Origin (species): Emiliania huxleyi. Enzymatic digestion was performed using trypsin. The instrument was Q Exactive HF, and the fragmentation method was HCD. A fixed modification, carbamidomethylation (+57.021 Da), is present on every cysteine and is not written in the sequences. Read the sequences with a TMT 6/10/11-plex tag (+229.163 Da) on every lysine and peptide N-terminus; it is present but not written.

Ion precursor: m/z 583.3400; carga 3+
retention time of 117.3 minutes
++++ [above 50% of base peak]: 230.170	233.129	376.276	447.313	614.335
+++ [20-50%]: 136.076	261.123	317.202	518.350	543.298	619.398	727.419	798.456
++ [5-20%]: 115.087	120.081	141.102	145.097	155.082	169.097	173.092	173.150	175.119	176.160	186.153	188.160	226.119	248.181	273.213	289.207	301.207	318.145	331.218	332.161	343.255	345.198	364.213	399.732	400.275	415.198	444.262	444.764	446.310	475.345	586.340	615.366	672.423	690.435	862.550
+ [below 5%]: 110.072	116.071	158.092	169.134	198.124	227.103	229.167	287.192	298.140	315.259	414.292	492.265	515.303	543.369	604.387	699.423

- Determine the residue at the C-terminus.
  Lysine (K)

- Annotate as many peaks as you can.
  136.08 immonium Y
141.10 internal AP-CO
145.10 internal AT-CO
155.08 internal AT-H2O
169.10 internal AP
173.09 internal AT
227.10 internal PE
230.17 cleaved tag
233.13 internal PY-CO
261.12 internal PY
289.21 a1
298.14 internal PEA
317.20 b1
332.16 internal APY
376.28 y1
447.31 y2
515.30 a3
518.35 y3
543.30 b3
586.34 a4
614.34 b4
619.40 y4
672.42 y5-H2O
690.44 y5
699.42 a5
727.42 b5
798.46 b6

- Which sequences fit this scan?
  SPEAIAPYATAAK (confident, 99%)

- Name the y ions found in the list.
  y1, y2, y3, y4 and y5.

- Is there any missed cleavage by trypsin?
  It has none.

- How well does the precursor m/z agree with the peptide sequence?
  The m/z calculates to 583.3380, so the error is +3.4 ppm.

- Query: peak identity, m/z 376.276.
  The ion y1 accounts for m/z 376.276: the last residue (K), charge 1+.